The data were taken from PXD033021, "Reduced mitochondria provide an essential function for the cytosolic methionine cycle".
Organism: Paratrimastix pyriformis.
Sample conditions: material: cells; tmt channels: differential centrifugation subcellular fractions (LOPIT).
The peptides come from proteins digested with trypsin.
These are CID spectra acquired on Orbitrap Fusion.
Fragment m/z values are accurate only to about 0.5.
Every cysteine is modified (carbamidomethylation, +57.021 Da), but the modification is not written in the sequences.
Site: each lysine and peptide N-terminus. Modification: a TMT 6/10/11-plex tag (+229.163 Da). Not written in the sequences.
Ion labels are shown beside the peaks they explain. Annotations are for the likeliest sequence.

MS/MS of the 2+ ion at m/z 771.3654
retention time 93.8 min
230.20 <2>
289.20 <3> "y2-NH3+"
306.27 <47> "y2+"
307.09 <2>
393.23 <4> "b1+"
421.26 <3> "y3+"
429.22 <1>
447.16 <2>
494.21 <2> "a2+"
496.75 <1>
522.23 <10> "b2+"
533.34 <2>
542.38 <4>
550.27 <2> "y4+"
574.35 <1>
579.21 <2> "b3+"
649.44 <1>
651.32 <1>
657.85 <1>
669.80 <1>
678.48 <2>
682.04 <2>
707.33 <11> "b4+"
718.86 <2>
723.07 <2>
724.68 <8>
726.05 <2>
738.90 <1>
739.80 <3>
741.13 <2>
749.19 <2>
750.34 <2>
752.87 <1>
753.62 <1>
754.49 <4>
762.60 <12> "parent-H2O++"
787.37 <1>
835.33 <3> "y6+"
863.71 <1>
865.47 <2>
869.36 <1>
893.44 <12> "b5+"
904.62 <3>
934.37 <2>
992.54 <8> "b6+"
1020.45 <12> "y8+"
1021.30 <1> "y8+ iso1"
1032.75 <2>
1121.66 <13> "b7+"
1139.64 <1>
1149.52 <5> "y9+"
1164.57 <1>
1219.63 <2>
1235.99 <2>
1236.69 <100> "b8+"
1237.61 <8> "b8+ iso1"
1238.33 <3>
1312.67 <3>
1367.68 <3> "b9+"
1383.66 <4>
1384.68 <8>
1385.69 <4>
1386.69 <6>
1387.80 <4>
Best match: YEGQWVEDMR [firm]
Modifications: only the fixed ones | Molecular formula: C65[13C]4H101N16[15N]O21S | Calculated monoisotopic mass: 1540.7183 Da | Mass error: -1.3 ppm | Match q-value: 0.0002 | Organism: Paratrimastix pyriformis | Order taken from the database: none